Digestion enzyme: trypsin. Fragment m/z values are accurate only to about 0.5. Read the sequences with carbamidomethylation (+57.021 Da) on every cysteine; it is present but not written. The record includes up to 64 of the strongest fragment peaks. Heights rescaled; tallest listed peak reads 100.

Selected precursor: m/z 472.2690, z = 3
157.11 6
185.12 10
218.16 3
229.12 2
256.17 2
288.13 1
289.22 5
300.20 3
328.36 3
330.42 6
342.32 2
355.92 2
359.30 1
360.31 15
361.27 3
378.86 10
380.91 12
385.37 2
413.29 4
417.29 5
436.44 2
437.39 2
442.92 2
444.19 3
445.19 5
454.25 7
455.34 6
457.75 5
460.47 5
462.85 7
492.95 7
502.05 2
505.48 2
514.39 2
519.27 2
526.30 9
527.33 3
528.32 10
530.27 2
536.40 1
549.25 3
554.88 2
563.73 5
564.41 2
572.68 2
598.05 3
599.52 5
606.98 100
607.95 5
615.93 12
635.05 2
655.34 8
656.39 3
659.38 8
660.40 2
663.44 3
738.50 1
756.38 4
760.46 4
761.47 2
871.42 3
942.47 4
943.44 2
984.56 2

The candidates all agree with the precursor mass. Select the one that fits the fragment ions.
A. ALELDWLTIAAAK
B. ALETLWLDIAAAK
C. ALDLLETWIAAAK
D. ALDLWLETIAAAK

(C)
b and y ions that find a matching peak: 8 for A, 8 for B, 17 for C and 11 for D.

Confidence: 99%
Identified fragments: 157.11 = a2, 185.12 = b2, 218.16 = y2, 289.22 = y3, 300.20 = b3, 328.36 = b6++, 330.42 = y6++, 360.31 = y4, 361.27 = y4 13C, 378.86 = b7++, 380.91 = y7++, 413.29 = b4, 445.19 = y8++, 526.30 = b5, 527.33 = b5 13C, 528.32 = b9++, 599.52 = b11++, 606.98 = y11-H2O++, 615.93 = y11++, 655.34 = b6, 656.39 = b6 13C, 659.38 = y6, 660.40 = y6 13C, 756.38 = b7, 760.46 = y7, 761.47 = y7 13C, 871.42 = y8-H2O, 942.47 = b8, 943.44 = b8 13C